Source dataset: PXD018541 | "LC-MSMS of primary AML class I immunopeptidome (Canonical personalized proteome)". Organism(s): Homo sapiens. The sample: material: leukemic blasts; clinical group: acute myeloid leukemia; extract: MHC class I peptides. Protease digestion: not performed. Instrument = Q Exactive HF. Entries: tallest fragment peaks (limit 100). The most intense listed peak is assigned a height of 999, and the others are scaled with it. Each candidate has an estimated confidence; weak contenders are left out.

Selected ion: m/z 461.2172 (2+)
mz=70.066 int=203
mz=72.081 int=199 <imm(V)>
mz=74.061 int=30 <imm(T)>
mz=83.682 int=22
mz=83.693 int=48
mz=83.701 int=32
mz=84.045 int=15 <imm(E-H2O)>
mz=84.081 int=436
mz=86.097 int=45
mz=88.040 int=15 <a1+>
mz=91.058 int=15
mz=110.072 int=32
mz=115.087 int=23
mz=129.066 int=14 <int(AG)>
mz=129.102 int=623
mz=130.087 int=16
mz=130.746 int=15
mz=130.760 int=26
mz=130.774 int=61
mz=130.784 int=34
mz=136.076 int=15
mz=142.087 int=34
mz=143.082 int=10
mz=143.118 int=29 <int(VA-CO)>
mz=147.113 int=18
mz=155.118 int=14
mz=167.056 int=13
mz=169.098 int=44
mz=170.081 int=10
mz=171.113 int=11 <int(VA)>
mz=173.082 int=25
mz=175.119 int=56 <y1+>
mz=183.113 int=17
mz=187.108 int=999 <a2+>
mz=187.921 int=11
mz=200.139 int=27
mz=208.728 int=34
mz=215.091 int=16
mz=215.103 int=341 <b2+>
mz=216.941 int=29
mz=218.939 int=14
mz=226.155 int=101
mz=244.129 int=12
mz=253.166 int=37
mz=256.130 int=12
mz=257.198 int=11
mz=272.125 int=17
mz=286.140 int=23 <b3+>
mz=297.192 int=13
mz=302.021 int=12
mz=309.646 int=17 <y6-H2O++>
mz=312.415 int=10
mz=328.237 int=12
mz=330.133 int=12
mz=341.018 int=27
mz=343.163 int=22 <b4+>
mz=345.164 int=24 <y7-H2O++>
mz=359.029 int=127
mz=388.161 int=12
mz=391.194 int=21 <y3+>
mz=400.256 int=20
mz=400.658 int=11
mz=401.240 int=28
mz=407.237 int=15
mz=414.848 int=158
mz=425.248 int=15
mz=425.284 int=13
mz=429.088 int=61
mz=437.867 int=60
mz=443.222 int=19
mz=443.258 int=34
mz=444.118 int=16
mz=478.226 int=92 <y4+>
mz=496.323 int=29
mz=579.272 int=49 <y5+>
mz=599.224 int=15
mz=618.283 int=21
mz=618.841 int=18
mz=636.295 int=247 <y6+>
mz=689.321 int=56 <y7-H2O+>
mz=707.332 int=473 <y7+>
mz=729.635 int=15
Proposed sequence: DVAGTSSER - 0.99
Precursor error: -0.1 ppm | Bonds covered: 6 of 8 | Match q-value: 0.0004 | Protein match: Centrosome-associated protein 350 (CEP350, Q5VT06) | Protein positions: 1269-1277 | Neutral mass: 920.420 Da